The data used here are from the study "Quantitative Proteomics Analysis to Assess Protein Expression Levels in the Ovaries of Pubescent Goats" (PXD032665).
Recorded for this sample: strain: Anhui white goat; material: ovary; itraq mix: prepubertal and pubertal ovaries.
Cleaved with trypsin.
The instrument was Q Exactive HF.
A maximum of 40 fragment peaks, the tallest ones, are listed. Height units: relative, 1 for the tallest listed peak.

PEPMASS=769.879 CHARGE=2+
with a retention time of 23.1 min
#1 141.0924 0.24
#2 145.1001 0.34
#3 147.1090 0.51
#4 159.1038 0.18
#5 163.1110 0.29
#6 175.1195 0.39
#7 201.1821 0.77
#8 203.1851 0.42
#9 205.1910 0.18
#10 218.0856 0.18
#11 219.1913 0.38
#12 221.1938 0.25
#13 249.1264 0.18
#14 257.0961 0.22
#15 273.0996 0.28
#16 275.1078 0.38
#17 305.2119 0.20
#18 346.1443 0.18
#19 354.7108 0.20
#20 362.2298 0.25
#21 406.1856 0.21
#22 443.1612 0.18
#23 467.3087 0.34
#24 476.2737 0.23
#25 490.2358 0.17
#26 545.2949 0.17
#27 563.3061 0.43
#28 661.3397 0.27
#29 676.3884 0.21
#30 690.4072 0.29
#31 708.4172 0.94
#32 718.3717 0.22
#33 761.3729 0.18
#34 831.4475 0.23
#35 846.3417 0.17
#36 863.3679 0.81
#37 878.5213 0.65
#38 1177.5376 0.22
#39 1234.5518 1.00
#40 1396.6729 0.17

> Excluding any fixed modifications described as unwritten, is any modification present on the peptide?
Yes, modified as follows: an iTRAQ 8-plex tag on the N-terminus and carbamidomethylation on C11.

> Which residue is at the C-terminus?
R (arginine).

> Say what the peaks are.
  175.1195 y1
  406.1856 y3
  863.3679 y8
  1177.5376 y11
  362.2298 b1
  476.2737 b2
  563.3061 b3
  676.3884 b4
  846.3417 y8-NH3
  545.2949 b3-H2O
  761.3729 prec-NH3++
  305.2119 cleaved tag

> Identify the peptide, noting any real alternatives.
(itraq8)-GNSLPSSGEAC(cam)R
Confidence in the match: confident
Other contenders: none in contention

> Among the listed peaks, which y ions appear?
y1, y3, y8 and y11.

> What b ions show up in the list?
b1, b2, b3 and b4.

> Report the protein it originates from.
N-terminal amino-acid N(alpha)-acetyltransferase NatA (NAA10, A0A452DKE1), residues 184 to 195.

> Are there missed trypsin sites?
It has none.